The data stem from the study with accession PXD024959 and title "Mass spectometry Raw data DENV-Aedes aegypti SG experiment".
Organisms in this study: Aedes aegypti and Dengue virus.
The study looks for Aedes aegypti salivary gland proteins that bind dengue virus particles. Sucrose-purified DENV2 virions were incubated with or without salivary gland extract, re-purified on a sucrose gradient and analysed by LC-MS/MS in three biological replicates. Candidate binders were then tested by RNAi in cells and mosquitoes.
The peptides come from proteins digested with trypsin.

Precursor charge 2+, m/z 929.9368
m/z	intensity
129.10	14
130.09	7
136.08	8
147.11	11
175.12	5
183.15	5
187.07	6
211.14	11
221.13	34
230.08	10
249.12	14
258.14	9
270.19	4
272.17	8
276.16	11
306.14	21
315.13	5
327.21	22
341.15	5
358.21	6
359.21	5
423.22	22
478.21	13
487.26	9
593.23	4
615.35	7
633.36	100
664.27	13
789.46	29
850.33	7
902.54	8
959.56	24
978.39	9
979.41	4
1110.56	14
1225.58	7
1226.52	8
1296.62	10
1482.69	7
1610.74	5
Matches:
1. TFGAGEADC[+47.9847]GLRPLFEK - very likely
Error: +1.3 ppm; Matched intensity: 85%; Bond coverage: 13 of 16; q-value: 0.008; Precursor neutral mass: 1857.859 Da; Residues whose order the peaks leave open: T1-F2, G5-E6, P13-L14
Assigned peaks: 633.36 is y5, 221.13 is a2, 789.46 is y6, 959.56 is y8, 327.21 is internal GLR, 423.22 is y3, 306.14 is b3, 129.10 is y1-H2O, 249.12 is b2, 1110.56 is y9, 478.21 is internal C[+47.9847]GLR, 147.11 is y1, 211.14 is internal PL, 276.16 is y2, 1296.62 is y11, 258.14 is y2-H2O, 487.26 is internal PLFE, 902.54 is y7, 1226.52 is b12, 615.35 is y5-H2O, 130.09 is y1-NH3, 1225.58 is y10, 1482.69 is y13, 358.21 is internal PLF, 187.07 is internal GE, 183.15 is internal PL-CO, 315.13 is internal GAGE, 1610.74 is y15, 270.19 is internal LR